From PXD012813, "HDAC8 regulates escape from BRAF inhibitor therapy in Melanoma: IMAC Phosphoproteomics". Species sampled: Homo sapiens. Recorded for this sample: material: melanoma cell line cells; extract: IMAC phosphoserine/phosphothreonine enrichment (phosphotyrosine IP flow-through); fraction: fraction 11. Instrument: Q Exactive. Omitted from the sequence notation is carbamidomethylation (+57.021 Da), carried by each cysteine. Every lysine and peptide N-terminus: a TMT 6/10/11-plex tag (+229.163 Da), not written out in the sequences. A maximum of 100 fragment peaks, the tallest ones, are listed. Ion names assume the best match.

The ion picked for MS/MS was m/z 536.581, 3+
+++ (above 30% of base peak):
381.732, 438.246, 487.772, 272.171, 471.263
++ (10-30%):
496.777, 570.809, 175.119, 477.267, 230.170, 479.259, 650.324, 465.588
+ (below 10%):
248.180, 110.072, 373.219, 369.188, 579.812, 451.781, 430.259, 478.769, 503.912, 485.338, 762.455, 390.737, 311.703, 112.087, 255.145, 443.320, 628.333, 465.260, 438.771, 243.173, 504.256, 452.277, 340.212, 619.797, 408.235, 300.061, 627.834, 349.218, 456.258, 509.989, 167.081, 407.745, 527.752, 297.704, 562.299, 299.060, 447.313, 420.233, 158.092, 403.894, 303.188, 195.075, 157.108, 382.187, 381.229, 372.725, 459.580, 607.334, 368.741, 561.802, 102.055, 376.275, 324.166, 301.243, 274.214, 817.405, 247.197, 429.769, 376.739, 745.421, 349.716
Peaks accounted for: y1 +R at 175.119; y2 +P at 272.171; b2 +VR at 485.338; b2++ at 243.173; b3++ +H at 311.703; b4++ +G at 340.212; y1-H2O at 157.108; y1-NH3 at 158.092; y2-NH3 at 255.145; y4-H3PO4 at 438.246; y6-H3PO4 at 650.324; b3-NH3++ at 303.188; b5-H3PO4 at 762.455; b5-H3PO4++ at 381.732; b6-H3PO4++ at 430.259; b7-H3PO4++ at 487.772; b7-H2O++ at 527.752; b9-H3PO4++ at 619.797; a1 at 301.243; imm H at 110.072; imm R-NH3 at 112.087; tag ion at 230.170
Rank 1: VRHGT(+79.97)PDPS(+79.97)PR
Confidence: 99%
Modified residues: phosphorylation on T5 and phosphorylation on S9
Chemical formula: C59[13C]4H105N20[15N]O24P2
Share of listed intensity explained: 62%
Precursor neutral mass: 1606.721 Da
Order not shown by the fragments: V1-R2, T5-S9